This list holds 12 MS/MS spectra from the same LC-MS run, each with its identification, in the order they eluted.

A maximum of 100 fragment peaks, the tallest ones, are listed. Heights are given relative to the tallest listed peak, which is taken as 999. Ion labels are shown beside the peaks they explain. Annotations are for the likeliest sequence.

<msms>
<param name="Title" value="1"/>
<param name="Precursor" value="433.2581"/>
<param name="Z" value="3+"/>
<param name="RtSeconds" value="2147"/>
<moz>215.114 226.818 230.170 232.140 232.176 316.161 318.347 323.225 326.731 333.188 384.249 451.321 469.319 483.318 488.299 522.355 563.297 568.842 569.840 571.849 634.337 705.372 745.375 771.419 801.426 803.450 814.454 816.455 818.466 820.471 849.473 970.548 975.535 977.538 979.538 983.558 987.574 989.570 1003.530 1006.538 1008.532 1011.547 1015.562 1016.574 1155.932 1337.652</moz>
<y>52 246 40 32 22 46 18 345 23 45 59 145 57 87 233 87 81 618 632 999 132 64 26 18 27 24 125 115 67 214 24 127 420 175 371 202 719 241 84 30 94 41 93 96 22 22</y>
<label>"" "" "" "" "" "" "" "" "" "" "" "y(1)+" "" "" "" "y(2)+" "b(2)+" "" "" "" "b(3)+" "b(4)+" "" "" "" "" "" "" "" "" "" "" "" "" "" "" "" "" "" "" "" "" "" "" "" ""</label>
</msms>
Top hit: (+304.21)-EEAAAAK(+304.21)
ID confidence: 90%
Species: Bdellovibrio bacteriovorus | Observed mass: 1296.752 Da

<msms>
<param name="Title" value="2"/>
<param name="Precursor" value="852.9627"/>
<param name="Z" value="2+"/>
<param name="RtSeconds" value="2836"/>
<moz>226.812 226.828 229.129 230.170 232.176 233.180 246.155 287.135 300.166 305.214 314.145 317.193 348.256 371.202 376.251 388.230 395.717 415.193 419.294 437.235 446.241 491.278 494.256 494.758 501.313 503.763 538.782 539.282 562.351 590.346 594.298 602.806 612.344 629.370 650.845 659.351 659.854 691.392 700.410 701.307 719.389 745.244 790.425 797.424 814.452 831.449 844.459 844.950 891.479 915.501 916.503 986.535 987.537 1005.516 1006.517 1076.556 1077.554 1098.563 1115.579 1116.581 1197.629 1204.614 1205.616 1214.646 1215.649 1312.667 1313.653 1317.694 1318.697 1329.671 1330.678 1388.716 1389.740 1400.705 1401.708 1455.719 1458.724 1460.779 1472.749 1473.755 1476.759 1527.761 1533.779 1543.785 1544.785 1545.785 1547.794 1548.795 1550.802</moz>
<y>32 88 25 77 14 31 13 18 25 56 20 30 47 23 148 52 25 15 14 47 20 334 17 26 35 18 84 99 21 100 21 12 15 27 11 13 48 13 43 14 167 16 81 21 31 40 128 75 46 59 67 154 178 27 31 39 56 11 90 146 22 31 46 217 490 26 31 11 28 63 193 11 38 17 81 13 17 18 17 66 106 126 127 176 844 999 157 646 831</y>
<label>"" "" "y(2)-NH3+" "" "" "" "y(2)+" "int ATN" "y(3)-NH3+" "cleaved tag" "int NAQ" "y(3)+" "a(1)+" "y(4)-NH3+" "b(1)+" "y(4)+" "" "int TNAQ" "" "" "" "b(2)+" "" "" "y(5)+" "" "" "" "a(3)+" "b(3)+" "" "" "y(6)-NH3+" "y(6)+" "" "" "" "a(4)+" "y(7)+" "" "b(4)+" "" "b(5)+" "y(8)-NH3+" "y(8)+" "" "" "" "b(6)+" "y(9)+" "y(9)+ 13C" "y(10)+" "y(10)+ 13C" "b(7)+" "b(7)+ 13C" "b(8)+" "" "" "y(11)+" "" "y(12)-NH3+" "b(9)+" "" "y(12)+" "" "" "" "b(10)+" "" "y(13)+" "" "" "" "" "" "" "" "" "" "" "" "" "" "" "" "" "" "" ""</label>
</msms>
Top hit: (+304.21)-ADVEATNAQLAAAR
ID confidence: 99%
Species: Bdellovibrio bacteriovorus | Observed mass: 1703.911 Da

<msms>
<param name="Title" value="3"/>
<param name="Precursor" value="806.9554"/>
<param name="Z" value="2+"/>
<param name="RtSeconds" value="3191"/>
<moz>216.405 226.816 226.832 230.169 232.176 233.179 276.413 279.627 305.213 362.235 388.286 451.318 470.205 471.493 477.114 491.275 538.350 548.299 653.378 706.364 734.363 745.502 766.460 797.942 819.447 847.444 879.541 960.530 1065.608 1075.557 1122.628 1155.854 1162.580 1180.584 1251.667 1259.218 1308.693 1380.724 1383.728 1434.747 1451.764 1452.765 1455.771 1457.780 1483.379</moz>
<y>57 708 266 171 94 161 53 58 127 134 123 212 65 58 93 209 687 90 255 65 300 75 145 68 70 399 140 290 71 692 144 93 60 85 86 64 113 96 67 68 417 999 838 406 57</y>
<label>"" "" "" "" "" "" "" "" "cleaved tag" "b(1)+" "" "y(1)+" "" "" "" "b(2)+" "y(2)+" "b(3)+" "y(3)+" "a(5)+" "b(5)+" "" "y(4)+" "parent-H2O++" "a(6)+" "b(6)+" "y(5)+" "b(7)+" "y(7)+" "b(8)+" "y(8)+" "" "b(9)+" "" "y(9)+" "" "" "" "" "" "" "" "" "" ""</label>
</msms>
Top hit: (+304.21)-GEGGELIDSK(+304.21)
ID confidence: 99%
Species: Bdellovibrio bacteriovorus | Observed mass: 1611.896 Da

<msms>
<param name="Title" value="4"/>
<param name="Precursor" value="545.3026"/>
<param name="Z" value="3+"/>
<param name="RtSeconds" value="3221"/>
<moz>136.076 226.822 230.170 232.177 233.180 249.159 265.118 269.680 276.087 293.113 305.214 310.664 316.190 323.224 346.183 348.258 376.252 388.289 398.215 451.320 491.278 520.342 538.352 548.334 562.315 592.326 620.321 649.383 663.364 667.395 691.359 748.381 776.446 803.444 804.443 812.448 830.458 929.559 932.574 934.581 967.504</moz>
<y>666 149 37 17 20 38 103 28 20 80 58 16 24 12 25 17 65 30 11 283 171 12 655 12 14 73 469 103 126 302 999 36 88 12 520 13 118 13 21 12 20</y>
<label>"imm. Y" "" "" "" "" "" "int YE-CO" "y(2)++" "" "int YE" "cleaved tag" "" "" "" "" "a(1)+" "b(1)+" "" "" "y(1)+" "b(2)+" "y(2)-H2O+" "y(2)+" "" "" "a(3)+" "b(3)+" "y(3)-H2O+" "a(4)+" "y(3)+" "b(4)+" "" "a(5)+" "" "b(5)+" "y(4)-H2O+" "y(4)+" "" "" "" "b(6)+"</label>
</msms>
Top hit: (+304.21)-ADEALYESK(+304.21)
ID confidence: 99%
Species: Bdellovibrio bacteriovorus | Observed mass: 1632.886 Da

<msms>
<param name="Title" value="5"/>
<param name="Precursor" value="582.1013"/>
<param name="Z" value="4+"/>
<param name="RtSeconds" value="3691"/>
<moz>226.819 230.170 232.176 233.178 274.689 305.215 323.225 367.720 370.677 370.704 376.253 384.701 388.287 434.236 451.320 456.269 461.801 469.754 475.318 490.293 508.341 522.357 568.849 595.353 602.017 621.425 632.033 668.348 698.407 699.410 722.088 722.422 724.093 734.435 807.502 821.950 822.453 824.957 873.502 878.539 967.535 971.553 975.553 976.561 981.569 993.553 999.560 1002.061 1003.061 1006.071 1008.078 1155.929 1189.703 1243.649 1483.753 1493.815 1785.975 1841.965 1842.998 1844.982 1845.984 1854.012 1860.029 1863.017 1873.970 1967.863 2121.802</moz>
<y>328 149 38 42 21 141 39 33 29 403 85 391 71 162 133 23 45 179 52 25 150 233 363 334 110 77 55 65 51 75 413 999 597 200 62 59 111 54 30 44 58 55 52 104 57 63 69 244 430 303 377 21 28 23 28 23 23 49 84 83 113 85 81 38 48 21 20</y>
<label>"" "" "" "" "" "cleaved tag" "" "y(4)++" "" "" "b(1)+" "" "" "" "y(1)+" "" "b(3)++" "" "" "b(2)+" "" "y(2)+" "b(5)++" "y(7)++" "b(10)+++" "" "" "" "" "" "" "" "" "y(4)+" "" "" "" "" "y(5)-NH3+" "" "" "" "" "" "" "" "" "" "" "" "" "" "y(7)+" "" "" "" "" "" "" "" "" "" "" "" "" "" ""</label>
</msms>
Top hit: (+304.21)-ANK(+304.21)VDWLRPDAK(+304.21)
ID confidence: 99%
Species: Bdellovibrio bacteriovorus | Observed mass: 2324.376 Da

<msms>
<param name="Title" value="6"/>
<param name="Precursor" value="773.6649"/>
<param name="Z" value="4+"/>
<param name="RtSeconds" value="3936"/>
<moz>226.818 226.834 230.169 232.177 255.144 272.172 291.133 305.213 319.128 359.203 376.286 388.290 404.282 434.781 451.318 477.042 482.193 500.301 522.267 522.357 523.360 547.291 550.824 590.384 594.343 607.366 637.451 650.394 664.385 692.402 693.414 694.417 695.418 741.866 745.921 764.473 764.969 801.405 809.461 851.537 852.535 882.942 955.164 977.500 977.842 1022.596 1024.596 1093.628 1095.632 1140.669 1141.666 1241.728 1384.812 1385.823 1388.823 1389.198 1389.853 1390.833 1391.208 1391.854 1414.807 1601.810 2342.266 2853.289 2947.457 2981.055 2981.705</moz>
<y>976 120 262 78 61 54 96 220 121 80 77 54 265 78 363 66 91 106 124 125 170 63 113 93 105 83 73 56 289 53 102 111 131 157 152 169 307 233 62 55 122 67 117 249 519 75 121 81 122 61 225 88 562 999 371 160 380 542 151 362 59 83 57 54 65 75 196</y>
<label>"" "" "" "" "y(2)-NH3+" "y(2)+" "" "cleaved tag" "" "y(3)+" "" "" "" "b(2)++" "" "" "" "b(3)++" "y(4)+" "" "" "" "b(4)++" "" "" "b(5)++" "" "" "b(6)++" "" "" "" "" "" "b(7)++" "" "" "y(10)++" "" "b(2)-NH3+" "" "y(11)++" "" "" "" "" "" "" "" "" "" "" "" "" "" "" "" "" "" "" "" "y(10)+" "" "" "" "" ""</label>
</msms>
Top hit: (+304.21)-K(+304.21)MMTLNYPEEK(+304.21)YEYSPR
ID confidence: 90%
Species: Bdellovibrio bacteriovorus | Observed mass: 3090.630 Da

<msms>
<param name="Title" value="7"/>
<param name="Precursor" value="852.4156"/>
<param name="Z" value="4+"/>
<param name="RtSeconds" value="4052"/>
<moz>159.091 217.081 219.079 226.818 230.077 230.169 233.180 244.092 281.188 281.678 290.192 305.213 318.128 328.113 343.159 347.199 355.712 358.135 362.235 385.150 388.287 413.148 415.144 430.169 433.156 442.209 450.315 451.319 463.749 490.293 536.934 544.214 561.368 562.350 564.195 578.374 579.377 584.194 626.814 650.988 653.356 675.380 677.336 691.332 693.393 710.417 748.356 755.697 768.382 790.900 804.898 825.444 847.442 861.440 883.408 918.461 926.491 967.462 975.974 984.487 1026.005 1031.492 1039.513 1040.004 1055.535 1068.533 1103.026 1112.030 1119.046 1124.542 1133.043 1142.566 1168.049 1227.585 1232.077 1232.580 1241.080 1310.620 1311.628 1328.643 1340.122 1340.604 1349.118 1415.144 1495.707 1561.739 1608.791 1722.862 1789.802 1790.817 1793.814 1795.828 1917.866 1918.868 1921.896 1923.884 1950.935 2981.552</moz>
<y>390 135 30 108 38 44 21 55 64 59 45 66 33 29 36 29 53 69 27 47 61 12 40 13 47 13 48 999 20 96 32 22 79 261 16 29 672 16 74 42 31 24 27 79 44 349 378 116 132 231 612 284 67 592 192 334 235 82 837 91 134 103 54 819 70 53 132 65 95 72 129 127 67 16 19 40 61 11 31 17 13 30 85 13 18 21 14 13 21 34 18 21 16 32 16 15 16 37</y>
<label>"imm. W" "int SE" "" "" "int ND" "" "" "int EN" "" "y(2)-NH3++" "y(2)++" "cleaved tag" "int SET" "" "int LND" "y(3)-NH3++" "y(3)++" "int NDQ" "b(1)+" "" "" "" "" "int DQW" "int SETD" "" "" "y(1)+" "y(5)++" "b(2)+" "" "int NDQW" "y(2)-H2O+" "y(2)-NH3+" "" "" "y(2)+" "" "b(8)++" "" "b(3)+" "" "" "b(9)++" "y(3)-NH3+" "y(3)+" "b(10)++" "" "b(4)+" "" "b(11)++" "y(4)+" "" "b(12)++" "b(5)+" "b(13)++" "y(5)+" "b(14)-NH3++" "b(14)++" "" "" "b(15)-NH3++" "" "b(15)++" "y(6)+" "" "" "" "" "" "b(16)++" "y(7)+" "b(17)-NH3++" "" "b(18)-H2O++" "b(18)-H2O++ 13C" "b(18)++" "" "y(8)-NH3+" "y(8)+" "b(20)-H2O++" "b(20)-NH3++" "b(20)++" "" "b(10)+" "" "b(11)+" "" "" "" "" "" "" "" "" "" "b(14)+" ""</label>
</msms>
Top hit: (+304.21)-GQYDDVNRENLLNDQWSETDMQK(+304.21)
ID confidence: 99%
Species: Bdellovibrio bacteriovorus | Observed mass: 3405.633 Da

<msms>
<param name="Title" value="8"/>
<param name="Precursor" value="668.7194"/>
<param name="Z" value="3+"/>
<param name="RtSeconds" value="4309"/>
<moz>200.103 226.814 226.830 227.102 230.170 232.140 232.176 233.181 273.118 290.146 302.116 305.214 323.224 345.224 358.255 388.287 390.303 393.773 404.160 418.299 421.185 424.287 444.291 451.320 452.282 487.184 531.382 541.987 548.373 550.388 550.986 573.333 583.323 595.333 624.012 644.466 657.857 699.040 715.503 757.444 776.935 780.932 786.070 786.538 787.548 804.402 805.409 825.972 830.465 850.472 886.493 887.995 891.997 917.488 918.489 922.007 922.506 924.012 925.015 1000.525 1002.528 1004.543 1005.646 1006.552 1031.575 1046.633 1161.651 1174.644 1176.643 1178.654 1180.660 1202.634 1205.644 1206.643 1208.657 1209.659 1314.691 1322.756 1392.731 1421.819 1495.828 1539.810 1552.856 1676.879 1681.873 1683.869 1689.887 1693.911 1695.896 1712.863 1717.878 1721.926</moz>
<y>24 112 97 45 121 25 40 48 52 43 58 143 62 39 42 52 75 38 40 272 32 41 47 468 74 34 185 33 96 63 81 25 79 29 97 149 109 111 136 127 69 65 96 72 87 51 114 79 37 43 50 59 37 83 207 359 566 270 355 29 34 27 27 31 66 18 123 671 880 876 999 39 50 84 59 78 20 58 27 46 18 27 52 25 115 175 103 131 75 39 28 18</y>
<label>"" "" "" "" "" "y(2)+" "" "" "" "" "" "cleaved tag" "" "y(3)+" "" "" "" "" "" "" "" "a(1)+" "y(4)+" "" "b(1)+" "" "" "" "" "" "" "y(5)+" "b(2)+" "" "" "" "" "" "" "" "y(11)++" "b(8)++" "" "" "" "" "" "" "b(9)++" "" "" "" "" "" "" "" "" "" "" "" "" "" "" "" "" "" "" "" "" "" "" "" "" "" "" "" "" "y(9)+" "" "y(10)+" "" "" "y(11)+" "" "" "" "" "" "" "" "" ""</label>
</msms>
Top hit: (+304.21)-FMVSTEK(+304.21)EVLGR
ID confidence: 90%
Species: Bdellovibrio bacteriovorus | Observed mass: 2003.136 Da
Likely co-fragmented peptide: (+304.21)-LILAAQMDR [z=2] - y(2)+ = 290.146, y(3)+ = 421.185, b(2)+ = 531.382, b(3)+ = 644.466, b(4)+ = 715.503, b(5)+ = 786.538, y(7)+ = 804.402, y(8)+ = 917.488

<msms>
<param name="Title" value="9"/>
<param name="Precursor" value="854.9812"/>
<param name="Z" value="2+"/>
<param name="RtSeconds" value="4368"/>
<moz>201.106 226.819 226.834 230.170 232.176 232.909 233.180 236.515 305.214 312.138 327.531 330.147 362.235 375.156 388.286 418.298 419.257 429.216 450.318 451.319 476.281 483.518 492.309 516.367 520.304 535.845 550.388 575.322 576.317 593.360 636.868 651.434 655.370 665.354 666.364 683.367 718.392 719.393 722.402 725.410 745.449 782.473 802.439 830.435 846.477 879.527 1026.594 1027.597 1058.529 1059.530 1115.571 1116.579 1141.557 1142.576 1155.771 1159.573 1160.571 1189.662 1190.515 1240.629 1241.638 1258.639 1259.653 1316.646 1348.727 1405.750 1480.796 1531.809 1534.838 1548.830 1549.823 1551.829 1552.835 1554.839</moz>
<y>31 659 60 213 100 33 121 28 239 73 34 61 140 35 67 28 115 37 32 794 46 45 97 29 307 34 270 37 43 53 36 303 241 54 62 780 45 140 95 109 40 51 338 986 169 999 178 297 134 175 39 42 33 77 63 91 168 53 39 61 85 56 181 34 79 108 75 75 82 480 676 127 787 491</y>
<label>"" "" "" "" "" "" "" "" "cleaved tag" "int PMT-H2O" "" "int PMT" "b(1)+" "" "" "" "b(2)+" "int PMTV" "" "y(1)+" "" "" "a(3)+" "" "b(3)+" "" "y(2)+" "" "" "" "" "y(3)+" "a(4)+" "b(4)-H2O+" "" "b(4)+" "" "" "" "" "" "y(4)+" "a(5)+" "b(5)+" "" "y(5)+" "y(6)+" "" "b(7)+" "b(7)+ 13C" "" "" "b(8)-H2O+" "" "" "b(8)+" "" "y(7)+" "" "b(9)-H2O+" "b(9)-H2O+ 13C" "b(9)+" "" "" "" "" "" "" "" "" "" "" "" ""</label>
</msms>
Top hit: (+304.21)-GGTYFPMTVK(+304.21)
ID confidence: 99%
Species: Bdellovibrio bacteriovorus | Observed mass: 1707.948 Da

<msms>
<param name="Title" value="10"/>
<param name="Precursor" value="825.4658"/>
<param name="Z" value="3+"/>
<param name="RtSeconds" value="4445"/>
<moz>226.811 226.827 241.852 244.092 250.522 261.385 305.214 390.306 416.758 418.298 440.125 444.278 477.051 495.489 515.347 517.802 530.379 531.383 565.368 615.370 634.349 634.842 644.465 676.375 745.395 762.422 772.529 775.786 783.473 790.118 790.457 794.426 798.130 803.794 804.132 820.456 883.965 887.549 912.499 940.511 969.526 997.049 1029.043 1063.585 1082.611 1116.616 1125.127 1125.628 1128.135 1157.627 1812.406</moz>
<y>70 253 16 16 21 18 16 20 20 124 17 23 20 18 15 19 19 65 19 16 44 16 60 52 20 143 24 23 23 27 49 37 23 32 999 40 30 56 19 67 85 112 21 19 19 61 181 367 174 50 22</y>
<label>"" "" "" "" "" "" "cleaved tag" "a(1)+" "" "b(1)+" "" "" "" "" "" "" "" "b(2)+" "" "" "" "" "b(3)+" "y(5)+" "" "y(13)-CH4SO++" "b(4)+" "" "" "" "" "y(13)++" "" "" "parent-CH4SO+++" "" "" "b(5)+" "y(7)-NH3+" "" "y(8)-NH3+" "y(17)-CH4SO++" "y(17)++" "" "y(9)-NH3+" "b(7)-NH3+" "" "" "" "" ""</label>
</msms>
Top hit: (+304.21)-ILLQDM(+15.99)VQNIGPRPQYLR
ID confidence: 90%
Species: Bdellovibrio bacteriovorus | Observed mass: 2473.376 Da

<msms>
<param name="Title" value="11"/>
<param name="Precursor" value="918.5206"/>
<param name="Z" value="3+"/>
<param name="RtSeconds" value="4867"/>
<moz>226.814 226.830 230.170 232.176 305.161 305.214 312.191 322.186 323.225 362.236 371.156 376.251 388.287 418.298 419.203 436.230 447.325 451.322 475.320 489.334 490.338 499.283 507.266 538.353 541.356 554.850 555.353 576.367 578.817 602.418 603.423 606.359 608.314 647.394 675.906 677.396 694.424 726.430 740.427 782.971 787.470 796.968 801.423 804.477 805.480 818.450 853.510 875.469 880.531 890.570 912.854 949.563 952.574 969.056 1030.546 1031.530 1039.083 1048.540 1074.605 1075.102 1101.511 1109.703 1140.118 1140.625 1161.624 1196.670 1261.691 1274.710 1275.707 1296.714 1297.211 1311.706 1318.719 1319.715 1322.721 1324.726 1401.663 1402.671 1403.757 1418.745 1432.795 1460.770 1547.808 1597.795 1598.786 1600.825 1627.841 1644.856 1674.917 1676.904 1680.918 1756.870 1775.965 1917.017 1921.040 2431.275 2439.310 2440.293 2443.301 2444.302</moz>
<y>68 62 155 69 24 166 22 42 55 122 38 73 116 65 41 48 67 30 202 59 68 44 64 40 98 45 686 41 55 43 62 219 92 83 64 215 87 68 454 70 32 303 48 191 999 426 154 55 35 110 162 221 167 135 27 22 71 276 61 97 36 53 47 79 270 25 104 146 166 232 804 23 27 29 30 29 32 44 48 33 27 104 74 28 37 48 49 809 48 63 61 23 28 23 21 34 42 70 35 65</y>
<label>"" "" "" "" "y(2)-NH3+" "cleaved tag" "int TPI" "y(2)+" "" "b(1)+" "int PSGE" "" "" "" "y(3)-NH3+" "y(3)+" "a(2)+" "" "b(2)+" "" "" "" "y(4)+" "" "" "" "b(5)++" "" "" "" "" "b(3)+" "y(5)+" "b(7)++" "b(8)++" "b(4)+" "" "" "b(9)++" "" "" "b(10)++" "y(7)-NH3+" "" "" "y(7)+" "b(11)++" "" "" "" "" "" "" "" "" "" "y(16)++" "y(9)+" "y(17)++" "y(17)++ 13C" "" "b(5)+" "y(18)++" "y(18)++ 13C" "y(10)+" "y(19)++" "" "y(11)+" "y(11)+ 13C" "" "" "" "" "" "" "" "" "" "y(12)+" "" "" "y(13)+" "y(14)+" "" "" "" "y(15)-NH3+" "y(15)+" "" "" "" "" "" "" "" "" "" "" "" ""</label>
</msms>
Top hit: (+304.21)-GLMAK(+304.21)PSGEIIETPITANFR
ID confidence: 99%
Species: Bdellovibrio bacteriovorus | Observed mass: 2752.540 Da

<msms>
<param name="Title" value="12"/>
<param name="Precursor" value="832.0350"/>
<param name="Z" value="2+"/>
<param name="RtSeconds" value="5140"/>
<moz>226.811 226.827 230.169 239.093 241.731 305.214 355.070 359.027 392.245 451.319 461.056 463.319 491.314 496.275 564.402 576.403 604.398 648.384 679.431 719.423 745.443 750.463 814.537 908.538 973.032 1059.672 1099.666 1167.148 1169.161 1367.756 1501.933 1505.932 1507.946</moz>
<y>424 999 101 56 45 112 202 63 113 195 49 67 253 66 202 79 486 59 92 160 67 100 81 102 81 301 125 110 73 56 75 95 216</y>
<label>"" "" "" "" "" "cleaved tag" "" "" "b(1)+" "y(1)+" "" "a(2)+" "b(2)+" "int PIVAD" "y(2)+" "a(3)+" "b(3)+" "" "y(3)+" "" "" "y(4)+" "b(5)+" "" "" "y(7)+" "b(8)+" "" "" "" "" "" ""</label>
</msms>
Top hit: (+304.21)-SVLPIVADIK(+304.21)
ID confidence: 99%
Species: Bdellovibrio bacteriovorus | Observed mass: 1662.055 Da

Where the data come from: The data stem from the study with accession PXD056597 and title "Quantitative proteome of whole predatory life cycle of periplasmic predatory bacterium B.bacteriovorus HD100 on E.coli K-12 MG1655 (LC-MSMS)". Source organism: Bdellovibrio bacteriovorus HD100. Sample details: strain: HD100 and K-12 MG1655; material: cell pellet; genotype: wild type; medium: Ca/HEPES buffer. Proteins were cut into peptides with trypsin. The data come from Orbitrap Fusion Lumos.